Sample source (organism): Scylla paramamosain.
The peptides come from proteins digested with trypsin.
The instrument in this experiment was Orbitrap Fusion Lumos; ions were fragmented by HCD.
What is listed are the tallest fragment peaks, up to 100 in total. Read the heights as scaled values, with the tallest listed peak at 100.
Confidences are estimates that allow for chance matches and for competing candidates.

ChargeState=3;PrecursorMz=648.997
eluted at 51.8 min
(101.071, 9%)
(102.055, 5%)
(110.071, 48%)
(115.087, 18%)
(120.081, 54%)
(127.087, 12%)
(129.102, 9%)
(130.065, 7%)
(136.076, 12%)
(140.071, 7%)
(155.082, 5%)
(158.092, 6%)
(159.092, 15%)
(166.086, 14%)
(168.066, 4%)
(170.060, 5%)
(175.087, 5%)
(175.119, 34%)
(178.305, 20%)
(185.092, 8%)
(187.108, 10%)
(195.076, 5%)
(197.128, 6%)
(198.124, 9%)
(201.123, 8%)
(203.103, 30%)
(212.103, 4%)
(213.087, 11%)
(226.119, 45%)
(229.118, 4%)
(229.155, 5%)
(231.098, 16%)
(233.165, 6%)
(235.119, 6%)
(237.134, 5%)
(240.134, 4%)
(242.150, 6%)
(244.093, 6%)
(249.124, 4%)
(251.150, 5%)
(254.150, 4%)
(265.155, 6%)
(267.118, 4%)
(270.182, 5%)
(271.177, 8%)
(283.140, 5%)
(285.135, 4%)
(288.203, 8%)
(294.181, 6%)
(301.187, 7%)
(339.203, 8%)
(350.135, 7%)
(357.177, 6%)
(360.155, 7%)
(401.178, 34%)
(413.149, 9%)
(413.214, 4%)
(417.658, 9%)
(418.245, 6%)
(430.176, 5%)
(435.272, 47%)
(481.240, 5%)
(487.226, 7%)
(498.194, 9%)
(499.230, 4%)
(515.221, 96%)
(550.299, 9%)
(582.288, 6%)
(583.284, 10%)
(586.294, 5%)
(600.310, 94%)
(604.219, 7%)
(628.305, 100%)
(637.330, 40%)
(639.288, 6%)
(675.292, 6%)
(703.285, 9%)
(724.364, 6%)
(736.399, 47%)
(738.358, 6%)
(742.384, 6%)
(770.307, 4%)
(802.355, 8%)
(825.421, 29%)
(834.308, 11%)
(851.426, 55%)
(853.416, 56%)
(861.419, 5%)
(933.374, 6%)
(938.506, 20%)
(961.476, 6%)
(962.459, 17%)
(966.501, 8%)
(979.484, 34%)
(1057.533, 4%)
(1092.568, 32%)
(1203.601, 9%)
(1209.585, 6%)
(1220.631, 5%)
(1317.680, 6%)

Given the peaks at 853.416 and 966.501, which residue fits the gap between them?
Taking the difference yields 113.085, in agreement with leucine or isoleucine (L/I), residue mass 113.084.

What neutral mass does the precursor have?
1943.969 Da, where the mass equals 3 times (m/z − 1.00728).

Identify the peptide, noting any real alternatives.
- REDNIPQLQDVSDFLR: high

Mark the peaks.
[(175.12, "y1"), (288.20, "y2"), (435.27, "y3"), (550.30, "y4"), (637.33, "y5"), (736.40, "y6"), (851.43, "y7"), (979.48, "y8"), (1092.57, "y9"), (1220.63, "y10"), (1317.68, "y11"), (401.18, "b3"), (515.22, "b4"), (628.31, "b5"), (853.42, "b7"), (966.50, "b8"), (1209.59, "b10"), (158.09, "y1-NH3"), (271.18, "y2-NH3"), (418.25, "y3-NH3"), (961.48, "y8-H2O"), (962.46, "y8-NH3"), (481.24, "y8-H2O++"), (1203.60, "y10-NH3"), (498.19, "b4-NH3"), (487.23, "a4"), (600.31, "a5"), (825.42, "a7"), (938.51, "a8"), (187.11, "int VS"), (198.12, "int PQ-CO"), (226.12, "int PQ"), (242.15, "int QL"), (244.09, "int QD"), (339.20, "int IPQ"), (350.14, "int SDF"), (357.18, "int LQD"), (582.29, "int PQLQD"), (101.07, "immonium Q"), (102.06, "immonium E"), (120.08, "immonium F")]

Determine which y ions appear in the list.
y1, y2, y3, y4, y5, y6, y7, y8, y9, y10 and y11.

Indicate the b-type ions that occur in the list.
b3, b4, b5, b7, b8 and b10.

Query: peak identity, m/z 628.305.
The peak at m/z 628.305 is the ion b5, which here means the first 5 residues (REDNI), charge 1+.

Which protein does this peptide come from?
phenylalanine 4-monooxygenase (O3P69_000735, A0AAW0UQW6), residues 302 to 317.